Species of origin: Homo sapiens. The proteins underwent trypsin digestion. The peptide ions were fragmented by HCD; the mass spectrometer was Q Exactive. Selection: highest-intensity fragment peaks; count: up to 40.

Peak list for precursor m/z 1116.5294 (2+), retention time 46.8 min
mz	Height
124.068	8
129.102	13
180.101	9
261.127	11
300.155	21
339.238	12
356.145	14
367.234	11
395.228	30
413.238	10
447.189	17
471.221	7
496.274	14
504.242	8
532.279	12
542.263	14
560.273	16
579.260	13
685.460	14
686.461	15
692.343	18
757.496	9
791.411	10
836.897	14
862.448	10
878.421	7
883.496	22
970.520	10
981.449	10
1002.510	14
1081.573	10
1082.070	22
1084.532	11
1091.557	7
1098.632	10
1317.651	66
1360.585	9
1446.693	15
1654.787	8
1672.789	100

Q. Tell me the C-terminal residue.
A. It is lysine (K).

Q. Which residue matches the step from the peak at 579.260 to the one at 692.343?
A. The gap equals 113.083 and corresponds to leucine or isoleucine (L/I), which has a residue mass of 113.084.

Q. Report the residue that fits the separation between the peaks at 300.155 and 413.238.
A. A difference of 113.083 is observed; it matches leucine or isoleucine (L/I), residue mass 113.084.

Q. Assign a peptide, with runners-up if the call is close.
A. EGILM[Oxidation]PEEPETQAVLSDTEK (99%)

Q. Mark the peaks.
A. {"129.102": "y(1)-H2O", "261.127": "int LM[Oxidation]", "300.155": "b(3)", "356.145": "int PEE", "395.228": "b(4)-H2O", "413.238": "b(4)", "496.274": "b(5)-CH4SO", "532.279": "a(5)", "542.263": "b(5)-H2O", "560.273": "b(5)", "579.260": "y(5)", "692.343": "y(6)", "791.411": "y(7)", "836.897": "y(15)²⁺", "862.448": "y(8)", "1084.532": "precursor-CH4SO²⁺", "1091.557": "y(10)", "1317.651": "y(12)", "1446.693": "y(13)", "1654.787": "y(15)-H2O", "1672.789": "y(15)"}

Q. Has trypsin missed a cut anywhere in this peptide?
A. Zero.

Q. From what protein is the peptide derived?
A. Titin (TTN, Q8WZ42), residues 3847 to 3866.

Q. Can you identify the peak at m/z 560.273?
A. The annotation at m/z 560.273 is b(5), which stands for the first 5 residues (EGILM), charge 1+.